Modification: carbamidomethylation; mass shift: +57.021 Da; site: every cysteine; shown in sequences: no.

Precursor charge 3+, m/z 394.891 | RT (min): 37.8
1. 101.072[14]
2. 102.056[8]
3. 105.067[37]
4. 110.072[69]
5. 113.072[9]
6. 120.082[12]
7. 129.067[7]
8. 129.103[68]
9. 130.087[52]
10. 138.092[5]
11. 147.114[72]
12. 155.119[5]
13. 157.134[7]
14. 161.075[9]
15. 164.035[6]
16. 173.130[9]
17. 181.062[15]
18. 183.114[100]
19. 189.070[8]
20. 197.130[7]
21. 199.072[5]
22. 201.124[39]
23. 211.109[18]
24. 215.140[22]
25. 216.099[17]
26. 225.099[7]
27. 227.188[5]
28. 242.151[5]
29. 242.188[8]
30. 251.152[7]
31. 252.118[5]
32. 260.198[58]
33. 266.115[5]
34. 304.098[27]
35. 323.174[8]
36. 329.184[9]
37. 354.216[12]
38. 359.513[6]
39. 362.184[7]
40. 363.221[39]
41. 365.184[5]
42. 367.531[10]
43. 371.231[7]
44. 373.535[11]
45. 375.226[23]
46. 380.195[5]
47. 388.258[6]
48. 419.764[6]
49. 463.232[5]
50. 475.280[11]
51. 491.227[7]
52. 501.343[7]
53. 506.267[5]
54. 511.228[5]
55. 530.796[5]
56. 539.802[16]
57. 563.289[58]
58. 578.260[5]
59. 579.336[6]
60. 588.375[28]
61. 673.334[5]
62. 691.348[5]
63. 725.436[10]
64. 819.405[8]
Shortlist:
  SQEIHSLQLK: 0.99
Mods: none
Chemical formula: C51H87N15O17
Calculated mass: 1181.6404 Da
Share of listed intensity explained: 50%
Source protein: Trafficking protein particle complex subunit 8 (TRAPPC8, Q9Y2L5)
Protein positions: 1382-1391
Taxon: Homo sapiens
Precursor neutral mass: 1181.651 Da
Fragment assignments:
1. 101.072[14] (Imm-Q)
2. 102.056[8] (Imm-E)
3. 105.067[37] (?)
4. 110.072[69] (Imm-H)
5. 113.072[9] (?)
6. 120.082[12] (?)
7. 129.067[7] (?)
8. 129.103[68] (y1-H2O+)
9. 130.087[52] (y1-NH3+)
10. 138.092[5] (?)
11. 147.114[72] (y1+)
12. 155.119[5] (?)
13. 157.134[7] (?)
14. 161.075[9] (?)
15. 164.035[6] (?)
16. 173.130[9] (?)
17. 181.062[15] (?)
18. 183.114[100] (?)
19. 189.070[8] (?)
20. 197.130[7] (?)
21. 199.072[5] (b2-NH3+)
22. 201.124[39] (?)
23. 211.109[18] (?)
24. 215.140[22] (?)
25. 216.099[17] (b2+)
26. 225.099[7] (?)
27. 227.188[5] (?)
28. 242.151[5] (?)
29. 242.188[8] (y2-H2O+)
30. 251.152[7] (?)
31. 252.118[5] (?)
32. 260.198[58] (y2+)
33. 266.115[5] (?)
34. 304.098[27] (?)
35. 323.174[8] (?)
36. 329.184[9] (internal SLQ)
37. 354.216[12] (y6-H2O++)
38. 359.513[6] (?)
39. 362.184[7] (internal EIH-H2O)
40. 363.221[39] (y6++)
41. 365.184[5] (?)
42. 367.531[10] (?)
43. 371.231[7] (y3-NH3+)
44. 373.535[11] (?)
45. 375.226[23] (?)
46. 380.195[5] (internal EIH)
47. 388.258[6] (y3+)
48. 419.764[6] (y7++)
49. 463.232[5] (?)
50. 475.280[11] (y8-H2O++)
51. 491.227[7] (?)
52. 501.343[7] (y4+)
53. 506.267[5] (?)
54. 511.228[5] (?)
55. 530.796[5] (?)
56. 539.802[16] (y9-NH3++)
57. 563.289[58] (?)
58. 578.260[5] (b5-NH3+)
59. 579.336[6] (?)
60. 588.375[28] (y5+)
61. 673.334[5] (?)
62. 691.348[5] (?)
63. 725.436[10] (y6+)
64. 819.405[8] (?)

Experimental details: The biological source of the sample is Homo sapiens. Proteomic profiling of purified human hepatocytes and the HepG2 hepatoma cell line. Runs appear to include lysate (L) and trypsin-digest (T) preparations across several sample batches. The sample: method: Q Exactive, LC-MS/MS. The protein sample was treated with trypsin for digestion. Fragmentation: HCD.